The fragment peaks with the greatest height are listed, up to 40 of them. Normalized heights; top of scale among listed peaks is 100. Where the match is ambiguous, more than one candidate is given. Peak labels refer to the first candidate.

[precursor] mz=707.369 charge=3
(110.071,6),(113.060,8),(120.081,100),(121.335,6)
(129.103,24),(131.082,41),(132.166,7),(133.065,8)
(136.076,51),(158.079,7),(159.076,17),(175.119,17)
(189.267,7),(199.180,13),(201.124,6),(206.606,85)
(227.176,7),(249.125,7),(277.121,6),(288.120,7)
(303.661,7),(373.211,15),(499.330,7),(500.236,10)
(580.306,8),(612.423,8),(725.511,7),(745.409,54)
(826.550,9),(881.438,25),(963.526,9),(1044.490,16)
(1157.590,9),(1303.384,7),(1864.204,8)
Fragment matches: {"110.071": "imm H", "120.081": "imm F", "129.103": "y1-H2O", "136.076": "imm Y", "199.180": "a2", "201.124": "y4-NH3++", "227.176": "b2", "373.211": "y7++", "500.236": "internal PTETA", "580.306": "b5", "745.409": "y7", "881.438": "b8", "963.526": "y9", "1044.490": "b9", "1157.590": "b10"}
Top candidate: ILTDHVSDYLFAPTETAVK, 0.90
Calculated monoisotopic mass: 2119.0837 Da | Bond coverage: 6 of 18 | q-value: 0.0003 | Protein's organism: Pyrococcus furiosus | Precursor neutral mass: 2119.085 Da

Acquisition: The sample was prepared from Pyrococcus furiosus. Recorded for this sample: material: His-tag affinity eluate from cell lysate; genotype: His-tagged rpoD (RNA polymerase subunit D); treatment: pulldown bait: His-tagged RNA polymerase; time: 12 hours growth; medium: half-strength SME with yeast extract, peptone, pyruvate; setting: 95 °C, anaerobic. Peptides were produced with trypsin as the protease. Instrument of acquisition: Q Exactive HF.